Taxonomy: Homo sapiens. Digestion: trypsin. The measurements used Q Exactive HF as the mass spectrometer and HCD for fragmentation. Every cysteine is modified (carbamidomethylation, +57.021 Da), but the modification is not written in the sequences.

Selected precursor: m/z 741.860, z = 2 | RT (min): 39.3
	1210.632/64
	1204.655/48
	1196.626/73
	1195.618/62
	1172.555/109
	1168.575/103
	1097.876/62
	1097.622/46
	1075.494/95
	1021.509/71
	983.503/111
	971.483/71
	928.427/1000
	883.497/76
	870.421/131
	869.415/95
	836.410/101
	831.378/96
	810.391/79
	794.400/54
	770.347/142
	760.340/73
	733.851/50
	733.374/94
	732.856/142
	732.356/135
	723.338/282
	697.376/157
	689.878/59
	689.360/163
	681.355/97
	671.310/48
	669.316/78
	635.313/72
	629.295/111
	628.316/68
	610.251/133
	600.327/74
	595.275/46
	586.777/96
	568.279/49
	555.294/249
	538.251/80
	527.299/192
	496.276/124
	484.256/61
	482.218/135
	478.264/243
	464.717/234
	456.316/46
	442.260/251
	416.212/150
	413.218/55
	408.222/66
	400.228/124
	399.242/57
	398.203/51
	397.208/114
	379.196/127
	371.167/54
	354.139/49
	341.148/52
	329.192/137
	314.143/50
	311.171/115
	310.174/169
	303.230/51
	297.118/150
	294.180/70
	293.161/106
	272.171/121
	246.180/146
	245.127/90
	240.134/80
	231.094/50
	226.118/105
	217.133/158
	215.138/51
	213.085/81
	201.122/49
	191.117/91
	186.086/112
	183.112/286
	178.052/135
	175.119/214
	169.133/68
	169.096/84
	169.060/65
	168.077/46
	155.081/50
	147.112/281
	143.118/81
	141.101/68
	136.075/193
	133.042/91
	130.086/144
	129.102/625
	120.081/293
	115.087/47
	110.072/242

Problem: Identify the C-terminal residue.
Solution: Arginine, symbol R.

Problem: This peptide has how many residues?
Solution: 14 residues long.

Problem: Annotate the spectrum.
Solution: y1+ +R at 175.119, y3+ +PG at 329.192, y4+ +A at 400.228, y7+ +ACE at 760.340, y8+ +A at 831.378, y9+ +P at 928.427, y9++ at 464.717, y10+ +F at 1075.494, y10++ at 538.251, y11+ +P at 1172.555, y11++ at 586.777, b2+ +[Gln->pyro-Glu]-QK at 240.134, b3+ +A at 311.171, b4+ +P at 408.222, b5+ +F at 555.294, b3-H2O+ at 293.161, b6-NH3+ at 635.313, a5+ at 527.299, precursor-H2O++ at 732.856, internal-APG at 226.118, internal-APFP at 413.218, internal-PFPAA at 484.256, imm. F at 120.081, imm. C(cam) at 133.042

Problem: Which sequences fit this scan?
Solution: {"[Gln->pyro-Glu]-QKAPFPAACEAPGR": "99%"}

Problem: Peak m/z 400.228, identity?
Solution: Identity of m/z 400.228: y4+ - the last 4 residues (APGR), charge 1+.

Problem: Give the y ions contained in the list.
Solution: y1, y3, y4, y7, y8, y9, y10 and y11.

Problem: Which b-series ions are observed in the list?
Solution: b2, b3, b4 and b5.